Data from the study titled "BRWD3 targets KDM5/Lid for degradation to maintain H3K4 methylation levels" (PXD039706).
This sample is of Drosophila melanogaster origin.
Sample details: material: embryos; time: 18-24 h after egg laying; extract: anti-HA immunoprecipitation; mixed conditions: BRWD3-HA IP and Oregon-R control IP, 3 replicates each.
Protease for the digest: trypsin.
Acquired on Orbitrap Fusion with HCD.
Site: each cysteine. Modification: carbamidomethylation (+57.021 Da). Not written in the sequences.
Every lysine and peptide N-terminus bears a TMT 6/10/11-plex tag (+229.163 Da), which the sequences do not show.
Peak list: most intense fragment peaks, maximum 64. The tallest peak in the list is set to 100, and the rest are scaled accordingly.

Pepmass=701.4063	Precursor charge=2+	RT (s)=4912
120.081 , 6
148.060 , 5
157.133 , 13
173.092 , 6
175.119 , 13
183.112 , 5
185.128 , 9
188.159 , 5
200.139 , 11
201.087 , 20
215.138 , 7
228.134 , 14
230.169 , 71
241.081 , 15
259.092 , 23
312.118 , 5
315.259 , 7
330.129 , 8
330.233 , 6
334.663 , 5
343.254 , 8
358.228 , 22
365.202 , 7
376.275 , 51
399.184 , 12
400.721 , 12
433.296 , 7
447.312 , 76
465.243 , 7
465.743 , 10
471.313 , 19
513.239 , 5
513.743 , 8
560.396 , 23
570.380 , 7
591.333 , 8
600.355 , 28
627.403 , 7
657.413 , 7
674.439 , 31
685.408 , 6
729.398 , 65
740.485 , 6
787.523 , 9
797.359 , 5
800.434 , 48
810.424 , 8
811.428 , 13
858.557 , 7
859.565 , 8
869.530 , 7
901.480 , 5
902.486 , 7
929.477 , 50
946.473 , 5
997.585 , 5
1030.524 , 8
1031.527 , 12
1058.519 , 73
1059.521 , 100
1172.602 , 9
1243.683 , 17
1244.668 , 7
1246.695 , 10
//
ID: IINGLEQVMR
Estimated probability: 90%
Mods: only the fixed ones
Chemical formula: C58[13C]4H109N16[15N]O17S
Calculated monoisotopic mass: 1400.8013 Da
Error: -2.3 ppm
Bond coverage: 8 of 9
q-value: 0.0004
Protein: BRWD3 (BRWD3, Q9VC96)
Location: 1216-1225
Organism: Drosophila melanogaster
Residues the ladder does not order: V8-M9
Annotated peaks: 175.119 [y1] | 230.169 [intact tag] | 315.259 [a1] | 343.254 [b1] | 570.380 [b3] | 627.403 [b4] | 740.485 [b5] | 869.530 [b6] | 946.473 [y8] | 997.585 [b7]